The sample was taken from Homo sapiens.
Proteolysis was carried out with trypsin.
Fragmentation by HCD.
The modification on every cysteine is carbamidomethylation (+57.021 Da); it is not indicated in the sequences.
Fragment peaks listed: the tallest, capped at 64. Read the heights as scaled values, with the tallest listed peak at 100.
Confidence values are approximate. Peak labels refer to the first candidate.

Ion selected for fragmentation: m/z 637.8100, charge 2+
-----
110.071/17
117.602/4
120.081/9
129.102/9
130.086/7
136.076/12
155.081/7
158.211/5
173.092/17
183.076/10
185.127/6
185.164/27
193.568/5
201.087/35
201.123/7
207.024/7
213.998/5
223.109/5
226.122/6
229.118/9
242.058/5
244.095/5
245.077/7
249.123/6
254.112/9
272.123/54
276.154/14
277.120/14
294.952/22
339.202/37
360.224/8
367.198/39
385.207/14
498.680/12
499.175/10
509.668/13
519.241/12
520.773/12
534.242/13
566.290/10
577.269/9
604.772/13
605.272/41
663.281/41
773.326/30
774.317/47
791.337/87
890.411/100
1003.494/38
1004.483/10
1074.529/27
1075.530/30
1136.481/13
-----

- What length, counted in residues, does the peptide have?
  Length: 11 residues.

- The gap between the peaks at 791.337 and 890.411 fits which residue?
  The spacing of 99.074 matches valine (V), whose residue mass is 99.068.

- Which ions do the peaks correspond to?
  - 276.154: y(2) +EK
- 534.242: y(4) +EE
- 663.281: y(5) +Q[Deamidated]
- 791.337: y(6) +Q
- 890.411: y(7) +V
- 1003.494: y(8) +L
- 1074.529: y(9) +A
- 201.087: b(2) +EA
- 272.123: b(3) +A
- 385.207: b(4) +L
- 129.102: y(1)-18
- 130.086: y(1)-17
- 773.326: y(6)-18
- 774.317: y(6)-17
- 183.076: b(2)-18
- 254.112: b(3)-18
- 367.198: b(4)-18
- 173.092: a(2)
- 185.127: internal AL
- 1075.530: y(9)+i

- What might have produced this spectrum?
  EAALVQQ[Deamidated]EEEK
Reliability: 99%